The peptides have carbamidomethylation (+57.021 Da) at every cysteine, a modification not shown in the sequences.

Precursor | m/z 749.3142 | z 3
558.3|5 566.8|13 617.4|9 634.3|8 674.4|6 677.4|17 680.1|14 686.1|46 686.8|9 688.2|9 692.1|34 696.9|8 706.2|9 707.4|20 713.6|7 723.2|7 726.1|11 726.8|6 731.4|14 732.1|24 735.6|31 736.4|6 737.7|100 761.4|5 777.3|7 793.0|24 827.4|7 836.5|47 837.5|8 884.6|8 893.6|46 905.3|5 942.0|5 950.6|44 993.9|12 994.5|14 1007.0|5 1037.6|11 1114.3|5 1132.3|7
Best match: GDSSNNSDVHTPAQEGDDSVSK
How sure: firm
Modified residues: none
Chemical formula: C87H136N28O42
Calculated mass: 2244.9367 Da
Bond coverage: 12 of 21
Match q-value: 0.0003
Measured neutral mass: 2244.921 Da
Residues whose order the peaks leave open: G1-D2, N6-S7, P12-Q14, G16-V20, S21-K22
Assigned peaks: 707.4 [y7+]; 1132.3 [y11+]; 566.8 [y11++]; 617.4 [y12++]; 686.1 [y13++]; 735.6 [y14++]; 793.0 [y15++]; 893.6 [y17++]; 950.6 [y18++]; 993.9 [y19++]; 1037.6 [y20++]; 692.1 [y20+++]; 777.3 [b8+]; 1114.3 [b11+]; 706.2 [b14++]; 1007.0 [b20++]; 827.4 [y16-H2O++]; 696.9 [b14-H2O++]; 761.4 [b15-H2O++]; 836.5 [y8+ or y16++]

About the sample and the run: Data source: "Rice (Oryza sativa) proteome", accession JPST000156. Species of origin: Oryza sativa. Tryptic digests of cultured rice cell proteins, optionally fractionated by SCX or IEF; nanoLC-MS/MS on an LTQ Orbitrap hybrid ion trap-orbitrap. Sample details: material: undifferentiated cultured cells; extract: tryptic digest; fraction: IEF fraction 1. The protein sample was treated with trypsin for digestion. Note that the instrument was LTQ Orbitrap. Fragments were measured at unit resolution, so match them within 0.5 m/z.